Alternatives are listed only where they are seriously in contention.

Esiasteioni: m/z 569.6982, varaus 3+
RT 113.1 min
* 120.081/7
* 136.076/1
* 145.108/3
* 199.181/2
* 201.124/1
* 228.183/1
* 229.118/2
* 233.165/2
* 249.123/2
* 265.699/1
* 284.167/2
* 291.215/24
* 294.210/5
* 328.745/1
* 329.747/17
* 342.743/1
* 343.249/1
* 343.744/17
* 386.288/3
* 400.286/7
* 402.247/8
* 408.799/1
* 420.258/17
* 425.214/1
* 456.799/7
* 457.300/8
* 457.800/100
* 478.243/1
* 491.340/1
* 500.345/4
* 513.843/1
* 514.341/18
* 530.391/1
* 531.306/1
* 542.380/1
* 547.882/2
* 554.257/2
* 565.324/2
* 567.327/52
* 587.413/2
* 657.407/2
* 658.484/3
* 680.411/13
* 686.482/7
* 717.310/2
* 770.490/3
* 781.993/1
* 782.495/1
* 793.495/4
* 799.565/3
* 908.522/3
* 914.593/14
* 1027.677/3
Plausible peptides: {"[iTRAQ4plex]-LK[iTRAQ4plex]GVIDLIFEK[iTRAQ4plex]": 0.99}
Calculated monoisotopic mass: 1706.0708 Da; Error: +1.2 ppm; Bonds covered: 9 of 10; Source protein: Eukaryotic translation initiation factor 4 gamma 1 (EIF4G1, Q04637); Position in protein: 794-804; Species: Homo sapiens; Neutral mass: 1706.073 Da; Residues the ladder does not order: L1-K2
Fragment assignments:
* 120.081/7 (imm(F))
* 136.076/1 (?)
* 145.108/3 (tag ion)
* 199.181/2 (?)
* 201.124/1 (int ID-CO)
* 228.183/1 (?)
* 229.118/2 (int ID)
* 233.165/2 (?)
* 249.123/2 (?)
* 265.699/1 (b2++)
* 284.167/2 (y3++)
* 291.215/24 (y1)
* 294.210/5 (b3++)
* 328.745/1 (?)
* 329.747/17 (?)
* 342.743/1 (?)
* 343.249/1 (?)
* 343.744/17 (b4++)
* 386.288/3 (?)
* 400.286/7 (b5++)
* 402.247/8 (y2-H2O)
* 408.799/1 (?)
* 420.258/17 (y2)
* 425.214/1 (?)
* 456.799/7 (?)
* 457.300/8 (?)
* 457.800/100 (b6++)
* 478.243/1 (?)
* 491.340/1 (?)
* 500.345/4 (?)
* 513.843/1 (?)
* 514.341/18 (b7++)
* 530.391/1 (b2)
* 531.306/1 (?)
* 542.380/1 (int K[iTRAQ4plex]GVI)
* 547.882/2 (?)
* 554.257/2 (?)
* 565.324/2 (?)
* 567.327/52 (y3)
* 587.413/2 (b3)
* 657.407/2 (?)
* 658.484/3 (a4)
* 680.411/13 (y4)
* 686.482/7 (b4)
* 717.310/2 (?)
* 770.490/3 (?)
* 781.993/1 (?)
* 782.495/1 (?)
* 793.495/4 (y5)
* 799.565/3 (b5)
* 908.522/3 (y6)
* 914.593/14 (b6)
* 1027.677/3 (b7)

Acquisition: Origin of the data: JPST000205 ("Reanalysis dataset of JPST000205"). Sampled organism(s): Homo sapiens. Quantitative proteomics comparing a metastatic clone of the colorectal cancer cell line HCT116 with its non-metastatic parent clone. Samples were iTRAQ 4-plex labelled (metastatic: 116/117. The enzyme used for digestion was trypsin. Data were collected on LTQ Orbitrap Velos.